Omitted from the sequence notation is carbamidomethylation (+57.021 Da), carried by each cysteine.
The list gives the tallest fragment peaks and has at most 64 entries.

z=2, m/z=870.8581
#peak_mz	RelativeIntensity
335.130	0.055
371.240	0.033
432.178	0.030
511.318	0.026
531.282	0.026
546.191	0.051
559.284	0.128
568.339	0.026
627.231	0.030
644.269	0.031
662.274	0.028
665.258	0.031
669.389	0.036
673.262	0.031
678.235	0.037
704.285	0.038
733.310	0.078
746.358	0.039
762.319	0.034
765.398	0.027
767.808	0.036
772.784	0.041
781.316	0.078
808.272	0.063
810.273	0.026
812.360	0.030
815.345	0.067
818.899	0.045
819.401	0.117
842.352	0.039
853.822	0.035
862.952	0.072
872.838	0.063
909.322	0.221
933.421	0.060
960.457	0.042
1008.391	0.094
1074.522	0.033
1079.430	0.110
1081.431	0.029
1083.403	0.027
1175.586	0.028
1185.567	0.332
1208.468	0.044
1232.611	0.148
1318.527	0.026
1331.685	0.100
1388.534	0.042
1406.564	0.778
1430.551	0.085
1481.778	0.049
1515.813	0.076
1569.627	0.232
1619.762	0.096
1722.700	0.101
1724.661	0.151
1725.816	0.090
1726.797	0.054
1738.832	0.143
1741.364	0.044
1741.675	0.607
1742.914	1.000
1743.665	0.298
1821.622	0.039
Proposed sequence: GNYPTEAVTMMHETC
Estimated confidence: very strong
Could also be: none close
Modified residues: only the fixed ones
Chemical formula: C71H109N19O26S3
Precursor mass error: +3.6 ppm
Bonds covered: 9 of 14
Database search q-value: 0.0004
From protein: Pyruvate kinase (PDIGIT_LOCUS9029, A0A9W4UGU4)
Protein positions: 351-365
Protein's organism: Periconia digitata
Peptide ends: one end was not made by the enzyme
Order not shown by the fragments: G1-N2, H12-C15
Marked peaks: {"y12": 1406.564, "y13": 1569.627, "y7": 909.322, "y9": 1079.430, "y8": 1008.391, "b7": 733.310, "b8-NH3": 815.345, "y6": 808.272, "b9": 933.421, "b3": 335.130, "y4": 546.191, "y10": 1208.468, "y12-H2O": 1388.534, "b6-H2O": 644.269, "b4": 432.178, "b6": 662.274}

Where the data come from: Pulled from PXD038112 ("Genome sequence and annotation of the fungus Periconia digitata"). Organism of origin: Periconia digitata. Digestion protease: trypsin. What were the spectra measured on? timsTOF Pro.